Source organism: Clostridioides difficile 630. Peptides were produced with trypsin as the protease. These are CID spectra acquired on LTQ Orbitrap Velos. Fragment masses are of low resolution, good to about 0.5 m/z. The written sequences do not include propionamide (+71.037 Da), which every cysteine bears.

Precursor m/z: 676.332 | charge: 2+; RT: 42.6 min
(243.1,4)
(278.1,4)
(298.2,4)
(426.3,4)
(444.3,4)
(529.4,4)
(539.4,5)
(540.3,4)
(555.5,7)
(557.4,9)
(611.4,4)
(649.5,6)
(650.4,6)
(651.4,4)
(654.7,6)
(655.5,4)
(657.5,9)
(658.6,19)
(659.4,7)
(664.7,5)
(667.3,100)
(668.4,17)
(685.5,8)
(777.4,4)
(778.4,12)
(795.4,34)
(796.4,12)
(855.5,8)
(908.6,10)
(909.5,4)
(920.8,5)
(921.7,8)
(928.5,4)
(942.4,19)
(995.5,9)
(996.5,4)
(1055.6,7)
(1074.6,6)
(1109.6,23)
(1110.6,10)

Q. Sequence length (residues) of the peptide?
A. 11 residues in total.

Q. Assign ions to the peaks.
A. y2 at 278.1; y6 at 795.4; y7 at 908.6; y8 at 995.5; y9 at 1109.6; y9++ at 555.5; b2 at 243.1; b4 at 444.3; b5 at 557.4; b6 at 685.5; b9 at 1074.6; y5-H2O at 649.5; y6-H2O at 777.4; y6-NH3 at 778.4; b4-H2O at 426.3; b5-H2O at 539.4; b8-NH3 at 928.5; a5 at 529.4; a6 at 657.5; y6 13C at 796.4; y7 13C at 909.5; y8 13C at 996.5; y9 13C at 1110.6

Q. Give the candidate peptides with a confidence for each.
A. IENSLQPYEMK
Est. probability: 0.99
Alternative assignments: none found